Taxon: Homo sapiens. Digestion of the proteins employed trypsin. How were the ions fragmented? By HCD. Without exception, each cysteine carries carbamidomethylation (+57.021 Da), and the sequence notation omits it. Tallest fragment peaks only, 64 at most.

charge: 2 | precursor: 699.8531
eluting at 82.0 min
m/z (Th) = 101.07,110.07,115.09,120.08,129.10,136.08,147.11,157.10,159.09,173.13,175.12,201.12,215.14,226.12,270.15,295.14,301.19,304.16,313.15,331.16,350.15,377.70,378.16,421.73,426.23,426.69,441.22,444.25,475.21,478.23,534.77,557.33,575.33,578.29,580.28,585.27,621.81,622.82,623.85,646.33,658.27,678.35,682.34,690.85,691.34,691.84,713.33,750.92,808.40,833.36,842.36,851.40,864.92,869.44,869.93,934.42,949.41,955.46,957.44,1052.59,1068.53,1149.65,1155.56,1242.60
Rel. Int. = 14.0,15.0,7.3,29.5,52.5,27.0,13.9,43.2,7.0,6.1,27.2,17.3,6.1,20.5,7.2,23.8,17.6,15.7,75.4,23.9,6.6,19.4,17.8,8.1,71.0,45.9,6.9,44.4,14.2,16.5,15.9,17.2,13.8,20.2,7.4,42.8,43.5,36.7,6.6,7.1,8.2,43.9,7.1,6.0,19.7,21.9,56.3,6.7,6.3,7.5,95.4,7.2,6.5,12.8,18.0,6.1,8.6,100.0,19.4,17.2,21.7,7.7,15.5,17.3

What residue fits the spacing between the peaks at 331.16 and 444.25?
Gap: 113.09 | Match: leucine or isoleucine (L/I) | Residue mass: 113.08

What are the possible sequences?
(carb)-LSSLLEQGSHER
Confidence: 0.99

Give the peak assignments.
101.07 (Q immonium); 110.07 (H immonium); 129.10 (a1); 157.10 (b1); 173.13 (int(SL-CO)); 175.12 (y1); 201.12 (int(SL)); 226.12 (b2-H2O); 304.16 (y2); 313.15 (b3-H2O); 331.16 (b3); 426.23 (b4-H2O); 441.22 (y3); 444.25 (b4); 478.23 (y8 2+); 534.77 (y9 2+); 557.33 (b5); 578.29 (y10 2+); 585.27 (y5); 621.81 (y11 2+); 690.85 (precursor-H2O 2+); 691.34 (precursor-NH3 2+); 691.84 (precursor-NH3 2+ M+1); 713.33 (y6); 955.46 (y8); 1242.60 (y11)

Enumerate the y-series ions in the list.
y1, y2, y3, y5, y6, y8, y9, y10 and y11.

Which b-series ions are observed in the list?
b1, b3, b4 and b5.

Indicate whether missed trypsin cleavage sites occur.
There are none.